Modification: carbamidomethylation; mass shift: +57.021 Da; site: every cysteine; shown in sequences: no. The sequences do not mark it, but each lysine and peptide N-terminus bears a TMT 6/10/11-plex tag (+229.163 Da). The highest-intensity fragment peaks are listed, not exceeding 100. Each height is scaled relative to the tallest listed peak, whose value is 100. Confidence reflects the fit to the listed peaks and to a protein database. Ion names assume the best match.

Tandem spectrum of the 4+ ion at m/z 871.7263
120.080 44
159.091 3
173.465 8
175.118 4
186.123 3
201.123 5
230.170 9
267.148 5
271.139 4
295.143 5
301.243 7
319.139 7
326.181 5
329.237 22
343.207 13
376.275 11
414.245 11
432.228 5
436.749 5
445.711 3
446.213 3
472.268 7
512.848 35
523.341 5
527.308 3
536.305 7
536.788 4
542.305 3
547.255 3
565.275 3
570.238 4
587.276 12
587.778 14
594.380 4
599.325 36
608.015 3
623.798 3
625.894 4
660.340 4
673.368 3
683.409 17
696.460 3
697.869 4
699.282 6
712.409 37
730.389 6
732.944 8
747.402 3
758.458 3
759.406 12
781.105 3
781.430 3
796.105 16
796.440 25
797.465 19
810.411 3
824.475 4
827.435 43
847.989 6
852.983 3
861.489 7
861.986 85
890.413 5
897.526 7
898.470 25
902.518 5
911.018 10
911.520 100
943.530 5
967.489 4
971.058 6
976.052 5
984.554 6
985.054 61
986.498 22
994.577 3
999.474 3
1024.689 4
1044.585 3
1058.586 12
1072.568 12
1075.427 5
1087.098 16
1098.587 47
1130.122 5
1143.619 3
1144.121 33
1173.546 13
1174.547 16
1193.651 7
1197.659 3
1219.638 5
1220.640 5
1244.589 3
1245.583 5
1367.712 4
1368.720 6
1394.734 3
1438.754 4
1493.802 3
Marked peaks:
- y1 +R, 175.118
- y3 +PA, 343.207
- y4 +A, 414.245
- y5 +Q, 542.305
- y6 +G, 599.325
- y7 +L, 712.409
- y8 +N(deam), 827.435
- y9 +A, 898.470
- y11 +LS, 1098.587
- y12 +V, 1197.659
- y14 +GN, 1368.720
- b1 +V, 329.237
- b5, 1024.689
- b5^2, 512.848
- b7^2 +PE, 625.894
- b8^2 +D, 683.409
- b9^2 +V, 732.944
- b10^2 +E, 797.465
- b11^2 +E, 861.986
- b12^2 +V, 911.520
- b13^2 +F, 985.054
- b14^2 +F, 1058.586
- b15^2 +G, 1087.098
- b16^2 +N, 1144.121
- b17^2 +V, 1193.651
- y3-NH3, 326.181
- y8-NH3, 810.411
- y10-H2O, 967.489
- b11-H2O^2, 852.983
- b12-H2O^2, 902.518
- b13-H2O^2, 976.052
- a1, 301.243
- internal LS, 201.123
- internal FF-CO, 267.148
- internal GNV, 271.139
- internal FF, 295.143
- internal FGN, 319.139
- internal PEDVE, 570.238
- internal PQIK, 696.460
- internal PEDVEE, 699.282
- Imm-F, 120.080
- tag ion, 230.170
Best hit: VPQIKPEDVEEVFFGNVLSAN(deam)LGQAPAR, probability 99%
PTMs: deamidation on N21 | Molecular formula: C152[13C]8H253N37[15N]2O47 | Bond coverage: 21 of 27 | Protein: acetyl-CoA C-acetyltransferase (CTHT_0054890, G0SBV1) | Protein positions: 44-71 | Neutral mass: 3482.876 Da | Order not shown by the fragments: P2-K5, P6-E7, L18-S19, P26-A27

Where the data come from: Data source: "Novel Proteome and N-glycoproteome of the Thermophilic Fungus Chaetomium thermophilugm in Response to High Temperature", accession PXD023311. Sample: Thermochaetoides thermophila. Recorded for this sample: strain: CGMCC 3.17990; material: mycelium; medium: CCM medium; time: 3 days growth; temperature: 30, 50 and 55 °C mixed in one TMT set; fraction: 7. Digestion: trypsin. Instrument: Q Exactive Plus (fragmentation by HCD).